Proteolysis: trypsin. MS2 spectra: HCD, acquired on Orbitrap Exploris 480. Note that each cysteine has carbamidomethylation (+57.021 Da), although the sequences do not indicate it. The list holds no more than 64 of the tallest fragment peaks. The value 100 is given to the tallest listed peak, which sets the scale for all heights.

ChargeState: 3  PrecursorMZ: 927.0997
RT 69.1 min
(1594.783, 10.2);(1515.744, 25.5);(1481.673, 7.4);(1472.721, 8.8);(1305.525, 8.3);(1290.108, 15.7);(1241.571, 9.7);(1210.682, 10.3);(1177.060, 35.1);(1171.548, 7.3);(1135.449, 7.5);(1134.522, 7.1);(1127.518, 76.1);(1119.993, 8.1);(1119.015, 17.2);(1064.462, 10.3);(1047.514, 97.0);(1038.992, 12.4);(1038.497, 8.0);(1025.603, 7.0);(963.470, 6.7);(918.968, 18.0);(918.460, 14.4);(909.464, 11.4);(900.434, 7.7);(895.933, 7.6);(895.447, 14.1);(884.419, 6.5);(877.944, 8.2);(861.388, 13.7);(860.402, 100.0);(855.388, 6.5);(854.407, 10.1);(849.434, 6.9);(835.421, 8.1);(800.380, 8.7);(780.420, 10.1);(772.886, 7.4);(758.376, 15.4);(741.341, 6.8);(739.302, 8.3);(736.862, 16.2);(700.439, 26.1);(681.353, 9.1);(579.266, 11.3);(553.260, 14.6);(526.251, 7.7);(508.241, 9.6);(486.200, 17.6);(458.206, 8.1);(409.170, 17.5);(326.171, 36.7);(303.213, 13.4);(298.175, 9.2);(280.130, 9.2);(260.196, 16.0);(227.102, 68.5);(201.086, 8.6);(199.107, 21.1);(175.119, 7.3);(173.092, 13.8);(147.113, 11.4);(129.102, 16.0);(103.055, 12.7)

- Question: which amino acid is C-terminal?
  The residue is tyrosine (Y).

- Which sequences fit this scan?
  EAPEVCPACLHPQAYFEVKKENY (0.99)

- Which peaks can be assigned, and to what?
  {"173.092": "a2", "199.107": "int PE-CO", "201.086": "b2", "227.102": "int PE", "280.130": "b3-H2O", "326.171": "int PEV", "409.170": "b4-H2O", "486.200": "int PEVC", "508.241": "b5-H2O", "526.251": "b5", "553.260": "y4", "579.266": "int PACLH", "681.353": "y5", "758.376": "y12++", "780.420": "y6", "860.402": "y21+++", "909.464": "y7", "963.470": "y15++", "1038.497": "y17-H2O++", "1038.992": "y17-NH3++", "1047.514": "y17++", "1119.015": "y18-NH3++", "1127.518": "y18++", "1177.060": "y19++", "1241.571": "y20++", "1290.108": "y21++", "1515.744": "y12"}